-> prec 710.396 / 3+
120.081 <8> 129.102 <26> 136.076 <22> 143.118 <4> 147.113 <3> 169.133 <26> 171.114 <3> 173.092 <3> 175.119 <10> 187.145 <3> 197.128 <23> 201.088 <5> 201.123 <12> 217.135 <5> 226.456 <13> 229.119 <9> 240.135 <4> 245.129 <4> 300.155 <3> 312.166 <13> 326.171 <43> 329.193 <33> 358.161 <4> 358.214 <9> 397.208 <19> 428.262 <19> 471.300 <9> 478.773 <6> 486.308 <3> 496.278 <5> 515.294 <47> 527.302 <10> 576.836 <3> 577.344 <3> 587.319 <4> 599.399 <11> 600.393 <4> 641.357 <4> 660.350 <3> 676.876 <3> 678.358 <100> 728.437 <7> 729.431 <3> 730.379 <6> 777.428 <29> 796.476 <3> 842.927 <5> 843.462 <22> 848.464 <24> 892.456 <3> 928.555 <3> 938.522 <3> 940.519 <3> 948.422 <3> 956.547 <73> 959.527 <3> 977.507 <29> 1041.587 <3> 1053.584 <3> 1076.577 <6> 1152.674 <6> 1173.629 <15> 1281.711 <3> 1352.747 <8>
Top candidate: DLEKPFLLPVEAVYSVPGR
Match confidence: very high, 99%
Modified residues: none
Share of listed intensity explained: 87%
Backbone bonds with an ion: 14 of 18
Taxon: Homo sapiens
Measured neutral mass: 2128.166 Da
Stretches of unproven order: D1-L2, K4-F6, P17-G18
Explained peaks: y1 +R 175.119, y3 +PG 329.193, y4 +V 428.262, y5 +S 515.294, y6 +Y 678.358, y7 +V 777.428, y8 +A 848.464, y9 +E 977.507, y10 +V 1076.577, y11 +P 1173.629, y11^2 587.319, b2 +DL 229.119, b3 +E 358.161, b6 +KPF 730.379, b7 +L 843.462, b8 +L 956.547, b8^2 478.773, b9^2 +P 527.302, b10 +V 1152.674, b10^2 576.836, b11 +E 1281.711, b11^2 641.357, b12 +A 1352.747, b12^2 676.876, y3-NH3 312.166, y6-H2O 660.350, b17-H2O^2 940.519, a2 201.123, a8 928.555, int AV-CO 143.118, int PV-CO 169.133, int AV 171.114, int EA-CO 173.092, int PV 197.128, int EA 201.088, int PF-CO 217.135, int PF 245.129, int VEA 300.155, int PVE 326.171, int PFL 358.214, int PVEA 397.208, int PFLL 471.300, int KPFL 486.308, int PVEAV 496.278, imm F 120.081, imm Y 136.076

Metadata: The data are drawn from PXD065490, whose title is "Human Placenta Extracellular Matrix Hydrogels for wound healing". Sampled organism(s): Homo sapiens. Conditions of this sample: material: decellularized placental extracellular matrix. Proteolytic enzyme: trypsin. Spectra from Orbitrap Exploris 480.